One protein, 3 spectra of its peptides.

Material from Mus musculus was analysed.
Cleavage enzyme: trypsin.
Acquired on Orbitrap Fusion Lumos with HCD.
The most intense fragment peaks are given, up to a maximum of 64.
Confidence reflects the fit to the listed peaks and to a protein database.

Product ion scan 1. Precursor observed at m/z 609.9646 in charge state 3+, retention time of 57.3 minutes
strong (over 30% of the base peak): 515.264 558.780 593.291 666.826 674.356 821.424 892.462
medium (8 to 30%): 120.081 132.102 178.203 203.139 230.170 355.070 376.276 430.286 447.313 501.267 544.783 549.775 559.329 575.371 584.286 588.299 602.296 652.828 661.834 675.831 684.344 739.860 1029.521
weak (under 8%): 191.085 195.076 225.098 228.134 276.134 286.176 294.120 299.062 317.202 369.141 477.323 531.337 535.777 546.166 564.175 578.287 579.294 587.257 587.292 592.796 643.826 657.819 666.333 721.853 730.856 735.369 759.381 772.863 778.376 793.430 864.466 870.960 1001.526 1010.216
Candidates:
- (tmt)-SIEDFAHSSFQM(ox)AL | 99%
Fragment matches: 132.10 -> y1 +L, 203.14 -> y2 +A, 317.20 -> b1 +(tmt)-S, 430.29 -> b2 +I, 559.33 -> b3 +E, 674.36 -> b4 +D, 821.42 -> b5 +F, 892.46 -> b6 +A, 1029.52 -> b7 +H, 515.26 -> b7²⁺, 558.78 -> b8²⁺ +S, 602.30 -> b9²⁺ +S, 675.83 -> b10²⁺ +F, 739.86 -> b11²⁺ +Q, 286.18 -> y3-CH4SO, 735.37 -> y7-CH4SO, 549.78 -> b8-H2O²⁺, 593.29 -> b9-H2O²⁺, 666.83 -> b10-H2O²⁺, 730.86 -> b11-H2O²⁺, 531.34 -> a3, 793.43 -> a5, 864.47 -> a6, 1001.53 -> a7, 225.10 -> internal HS, 276.13 -> internal FQ, 120.08 -> immonium F, 230.17 -> tag ion

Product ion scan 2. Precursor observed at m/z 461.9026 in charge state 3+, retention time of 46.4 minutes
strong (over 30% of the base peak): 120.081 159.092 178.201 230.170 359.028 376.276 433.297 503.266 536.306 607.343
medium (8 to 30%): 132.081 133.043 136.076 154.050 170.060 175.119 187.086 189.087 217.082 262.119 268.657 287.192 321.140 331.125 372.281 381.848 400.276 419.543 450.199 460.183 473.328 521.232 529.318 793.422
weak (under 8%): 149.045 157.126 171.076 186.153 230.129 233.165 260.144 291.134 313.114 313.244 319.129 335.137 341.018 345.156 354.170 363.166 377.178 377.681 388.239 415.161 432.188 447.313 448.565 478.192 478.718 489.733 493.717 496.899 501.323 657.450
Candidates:
- SEGGFIWAC(cam)K(tmt) | 99%
Fragment matches: 376.28 -> y1 +K(tmt), 536.31 -> y2 +C(cam), 268.66 -> y2²⁺, 607.34 -> y3 +A, 793.42 -> y4 +W, 217.08 -> b2 +SE, 331.13 -> b4 +GG, 478.19 -> b5 +F, 260.14 -> y2-NH3²⁺, 313.11 -> b4-H2O, 460.18 -> b5-H2O, 189.09 -> a2, 450.20 -> a5, 262.12 -> internal GGF, 120.08 -> immonium F, 133.04 -> immonium C(cam), 159.09 -> immonium W, 230.17 -> tag ion

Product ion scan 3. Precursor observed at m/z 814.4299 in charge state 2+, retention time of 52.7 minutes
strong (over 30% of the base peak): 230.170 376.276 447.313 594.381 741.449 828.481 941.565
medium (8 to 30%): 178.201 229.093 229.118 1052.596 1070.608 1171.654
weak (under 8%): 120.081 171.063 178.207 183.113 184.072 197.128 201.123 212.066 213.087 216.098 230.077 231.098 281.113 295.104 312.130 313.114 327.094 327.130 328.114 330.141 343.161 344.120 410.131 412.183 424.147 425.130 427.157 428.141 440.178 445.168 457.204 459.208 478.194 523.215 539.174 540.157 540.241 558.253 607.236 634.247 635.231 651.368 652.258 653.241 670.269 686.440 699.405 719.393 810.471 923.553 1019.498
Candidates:
- LDNNTELSFFAK(tmt) | 99%
Fragment matches: 376.28 -> y1 +K(tmt), 447.31 -> y2 +A, 594.38 -> y3 +F, 741.45 -> y4 +F, 828.48 -> y5 +S, 941.57 -> y6 +L, 1070.61 -> y7 +E, 1171.65 -> y8 +T, 229.12 -> b2 +LD, 343.16 -> b3 +N, 457.20 -> b4 +N, 558.25 -> b5 +T, 810.47 -> y5-H2O, 923.55 -> y6-H2O, 1052.60 -> y7-H2O, 440.18 -> b4-NH3, 540.24 -> b5-H2O, 670.27 -> b6-NH3, 201.12 -> a2, 213.09 -> internal TE-H2O, 216.10 -> internal NT, 229.09 -> internal NN, 230.08 -> internal DN, 231.10 -> internal TE, 312.13 -> internal NNT-H2O, 330.14 -> internal NNT, 344.12 -> internal DNN, 445.17 -> internal DNNT, 120.08 -> immonium F, 230.17 -> tag ion

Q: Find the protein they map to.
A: Isocitrate dehydrogenase [NADP] cytoplasmic (Idh1, O88844).

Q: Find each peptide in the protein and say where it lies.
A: SIEDFAHSSFQMAL (188-201), SEGGFIWACK (261-270), LDNNTELSFFAK (346-357).

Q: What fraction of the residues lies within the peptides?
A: They account for 36 of the protein's 414 residues (9%).